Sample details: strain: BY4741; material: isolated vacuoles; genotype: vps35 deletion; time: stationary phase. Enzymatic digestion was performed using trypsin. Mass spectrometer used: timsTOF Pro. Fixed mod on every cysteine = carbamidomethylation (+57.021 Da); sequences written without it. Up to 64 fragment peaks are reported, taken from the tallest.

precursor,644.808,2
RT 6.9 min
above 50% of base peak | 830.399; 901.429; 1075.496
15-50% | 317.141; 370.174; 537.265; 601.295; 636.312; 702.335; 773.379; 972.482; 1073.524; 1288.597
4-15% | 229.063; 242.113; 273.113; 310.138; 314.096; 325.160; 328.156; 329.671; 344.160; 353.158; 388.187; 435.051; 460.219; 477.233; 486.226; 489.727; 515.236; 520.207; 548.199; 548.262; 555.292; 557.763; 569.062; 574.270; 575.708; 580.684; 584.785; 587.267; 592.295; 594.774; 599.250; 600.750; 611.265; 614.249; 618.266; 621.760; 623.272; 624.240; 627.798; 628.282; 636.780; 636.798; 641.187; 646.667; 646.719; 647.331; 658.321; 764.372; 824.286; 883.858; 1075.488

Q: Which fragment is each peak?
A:
- 901.429: y9
- 830.399: y8
- 537.265: y11^2+
- 972.482: y10
- 702.335: y6
- 317.141: b3
- 601.295: y5
- 773.379: y7
- 1073.524: y11
- 370.174: b4-H2O
- 592.295: y12-H2O^2+
- 388.187: b4
- 587.267: b7
- 486.226: y4-H2O

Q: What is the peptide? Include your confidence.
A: SQTAAGATPEEAR (99%)

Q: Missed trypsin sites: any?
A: No missed cleavages.